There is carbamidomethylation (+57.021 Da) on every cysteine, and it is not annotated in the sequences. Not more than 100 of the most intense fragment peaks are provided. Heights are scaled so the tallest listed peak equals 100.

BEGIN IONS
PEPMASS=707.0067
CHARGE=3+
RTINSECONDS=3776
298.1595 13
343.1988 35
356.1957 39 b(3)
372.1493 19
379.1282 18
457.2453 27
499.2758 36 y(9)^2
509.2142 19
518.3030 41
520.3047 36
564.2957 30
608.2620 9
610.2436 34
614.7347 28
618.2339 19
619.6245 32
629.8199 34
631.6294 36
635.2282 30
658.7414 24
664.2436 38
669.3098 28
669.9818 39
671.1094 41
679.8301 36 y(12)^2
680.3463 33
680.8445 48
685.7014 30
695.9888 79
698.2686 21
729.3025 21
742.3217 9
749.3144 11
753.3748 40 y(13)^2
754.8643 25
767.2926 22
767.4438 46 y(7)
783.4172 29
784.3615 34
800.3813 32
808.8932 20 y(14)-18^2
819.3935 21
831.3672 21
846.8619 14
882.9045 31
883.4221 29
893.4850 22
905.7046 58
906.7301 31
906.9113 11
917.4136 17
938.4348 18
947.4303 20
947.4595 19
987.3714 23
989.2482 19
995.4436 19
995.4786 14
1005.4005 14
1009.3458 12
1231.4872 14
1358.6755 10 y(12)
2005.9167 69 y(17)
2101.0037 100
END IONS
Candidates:
1) INQEEFTMETEHIALEGK 0.90
Explained intensity: 16% | Bond coverage: 6 of 17 | From protein: UDP-N-acetylmuramoylalanine--D-glutamate ligase (murD, A5FIY1) | Protein's organism: Flavobacterium johnsoniae

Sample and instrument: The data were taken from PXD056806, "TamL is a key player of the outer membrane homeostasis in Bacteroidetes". Organism(s): Flavobacterium johnsoniae. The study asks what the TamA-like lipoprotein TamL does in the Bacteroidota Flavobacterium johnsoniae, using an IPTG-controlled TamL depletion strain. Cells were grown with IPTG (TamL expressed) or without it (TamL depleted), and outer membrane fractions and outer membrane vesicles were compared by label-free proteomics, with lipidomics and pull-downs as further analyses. Sample details: medium: CYE medium. Protein digestion was performed with trypsin. Note that the instrument was timsTOF Pro.